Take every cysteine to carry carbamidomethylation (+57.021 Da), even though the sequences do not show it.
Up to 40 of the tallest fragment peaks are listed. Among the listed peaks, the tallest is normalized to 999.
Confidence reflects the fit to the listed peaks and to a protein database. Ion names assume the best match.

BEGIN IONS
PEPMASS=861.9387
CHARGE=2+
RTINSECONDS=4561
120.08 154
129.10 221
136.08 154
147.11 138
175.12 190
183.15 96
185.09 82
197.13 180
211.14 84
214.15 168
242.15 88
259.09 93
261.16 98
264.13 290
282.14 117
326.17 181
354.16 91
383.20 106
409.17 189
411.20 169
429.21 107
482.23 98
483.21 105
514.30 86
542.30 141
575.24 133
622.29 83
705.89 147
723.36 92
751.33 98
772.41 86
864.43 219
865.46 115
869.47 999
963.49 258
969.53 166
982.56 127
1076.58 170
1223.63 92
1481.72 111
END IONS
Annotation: 175.12 = y1, 622.29 = y5, 751.33 = y6, 864.43 = y7, 963.49 = y8, 1076.58 = y9, 1223.63 = y10, 1481.72 = y12, 242.15 = b2, 354.16 = b3-NH3, 482.23 = b4-H2O, 483.21 = b4-NH3, 214.15 = a2, 120.08 = imm. F
Proposed sequence: QLEEFIVIECSTVR (prob. 99%)
Modifications: only the fixed ones
Elemental formula: C75H123N19O25S
Precursor error: -1.7 ppm
Share of listed intensity explained: 30%
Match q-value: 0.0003
Species: Mus musculus
Residues the ladder does not order: Q1-L2, C10-V13

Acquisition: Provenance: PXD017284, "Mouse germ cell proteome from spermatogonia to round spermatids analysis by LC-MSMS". Taxon: Mus musculus. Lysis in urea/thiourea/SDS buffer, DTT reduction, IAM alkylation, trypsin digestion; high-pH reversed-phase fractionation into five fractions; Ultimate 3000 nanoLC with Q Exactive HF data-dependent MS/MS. Sample details: material: male germ cells; fraction: fraction 2. The peptides result from digestion with trypsin. The instrument was Q Exactive HF, and the fragmentation method was HCD.